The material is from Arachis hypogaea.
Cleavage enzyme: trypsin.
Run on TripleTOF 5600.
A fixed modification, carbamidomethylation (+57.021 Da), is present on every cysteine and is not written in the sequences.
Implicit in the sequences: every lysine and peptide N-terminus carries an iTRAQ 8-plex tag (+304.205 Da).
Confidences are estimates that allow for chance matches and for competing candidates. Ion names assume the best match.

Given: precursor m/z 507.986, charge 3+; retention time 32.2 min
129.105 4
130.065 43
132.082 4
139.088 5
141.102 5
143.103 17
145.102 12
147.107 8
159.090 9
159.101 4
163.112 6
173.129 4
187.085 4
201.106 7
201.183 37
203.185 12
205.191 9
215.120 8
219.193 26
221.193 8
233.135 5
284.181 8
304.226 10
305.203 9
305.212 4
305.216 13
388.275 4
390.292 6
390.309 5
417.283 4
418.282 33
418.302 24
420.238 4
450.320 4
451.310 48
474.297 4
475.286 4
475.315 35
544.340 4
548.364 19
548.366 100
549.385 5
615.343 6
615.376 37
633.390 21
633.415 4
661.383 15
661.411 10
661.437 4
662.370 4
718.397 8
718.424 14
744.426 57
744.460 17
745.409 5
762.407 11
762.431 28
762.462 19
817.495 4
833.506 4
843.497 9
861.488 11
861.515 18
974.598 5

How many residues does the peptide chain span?
Length: 8 residues.

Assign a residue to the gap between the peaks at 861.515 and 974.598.
Taking the difference yields 113.083, in agreement with leucine or isoleucine (L/I), residue mass 113.084.

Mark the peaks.
imm. W at 159.090, cleaved tag at 305.212, a(1) at 390.309, b(1) at 418.302, y(1) at 451.310, b(2) at 475.315, y(7)-NH3++ at 544.340, y(2) at 548.366, a(3) at 633.415, b(3) at 661.411, y(3) at 661.437, b(4)-H2O at 744.426, b(4) at 762.431, a(5) at 833.506, b(5)-H2O at 843.497, b(5) at 861.515, b(6) at 974.598

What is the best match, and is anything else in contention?
LGWTVIPK [0.99]

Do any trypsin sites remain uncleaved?
The peptide contains none.

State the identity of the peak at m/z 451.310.
The signal at m/z 451.310 corresponds to y(1), namely the last residue (K), charge 1+.

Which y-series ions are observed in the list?
y1, y2 and y3.

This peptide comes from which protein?
Aminotransferase class I/classII large domain-containing protein (Ahy_A02g005786, A0A445E7W0), residues 503 to 510 (not unique: other genes encoding it, 1).